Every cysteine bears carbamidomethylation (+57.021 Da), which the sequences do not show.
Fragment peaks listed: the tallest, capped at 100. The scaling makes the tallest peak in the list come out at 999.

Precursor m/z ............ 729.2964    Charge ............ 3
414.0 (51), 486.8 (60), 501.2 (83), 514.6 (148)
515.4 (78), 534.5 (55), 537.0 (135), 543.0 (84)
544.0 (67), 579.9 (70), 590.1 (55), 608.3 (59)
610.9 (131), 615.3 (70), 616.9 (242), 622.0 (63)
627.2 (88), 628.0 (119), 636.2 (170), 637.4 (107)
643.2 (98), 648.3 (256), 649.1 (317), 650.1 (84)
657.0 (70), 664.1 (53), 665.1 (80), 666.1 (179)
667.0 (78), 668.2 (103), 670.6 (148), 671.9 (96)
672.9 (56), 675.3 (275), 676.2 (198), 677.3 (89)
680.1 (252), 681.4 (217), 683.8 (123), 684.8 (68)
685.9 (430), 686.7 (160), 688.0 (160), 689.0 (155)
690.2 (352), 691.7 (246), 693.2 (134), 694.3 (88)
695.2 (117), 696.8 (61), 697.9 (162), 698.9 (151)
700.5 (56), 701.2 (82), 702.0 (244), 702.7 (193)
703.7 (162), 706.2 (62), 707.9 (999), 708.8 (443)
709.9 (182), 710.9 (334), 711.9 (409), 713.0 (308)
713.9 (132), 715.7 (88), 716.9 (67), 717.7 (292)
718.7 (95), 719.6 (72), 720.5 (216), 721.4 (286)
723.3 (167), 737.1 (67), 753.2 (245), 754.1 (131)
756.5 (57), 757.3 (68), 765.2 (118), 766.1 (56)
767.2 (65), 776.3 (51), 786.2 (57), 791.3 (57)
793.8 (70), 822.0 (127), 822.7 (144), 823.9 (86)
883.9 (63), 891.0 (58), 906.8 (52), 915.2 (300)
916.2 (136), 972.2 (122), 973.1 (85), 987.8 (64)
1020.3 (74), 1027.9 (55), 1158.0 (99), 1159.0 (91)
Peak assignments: 786.2: y6; 579.9: y10(2+); 648.3: y11(2+) +H; 696.8: y12(2+) +P; 822.7: y15(2+) +HGG; 737.1: b7; 514.6: b10(2+) +GPH; 636.2: b13(2+) +GGE; 765.2: b15(2+) +EE; 776.3: b8-H2O; 915.2: y7 or y17(2+)
Ranking:
- [+42.0106]-AENGEHGGPHGGEEESFM[+15.9949]EK (confidence 0.99)
Modifications: acetylation on the N-terminus and oxidation on M18
Error: +0.9 ppm
Explained intensity: 10%
Cleavages seen: 8 of 19
Precursor neutral mass: 2184.867 Da

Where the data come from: Digested with trypsin. How were the ions fragmented? By CID. MS2 resolution: low (0.5 m/z tolerance).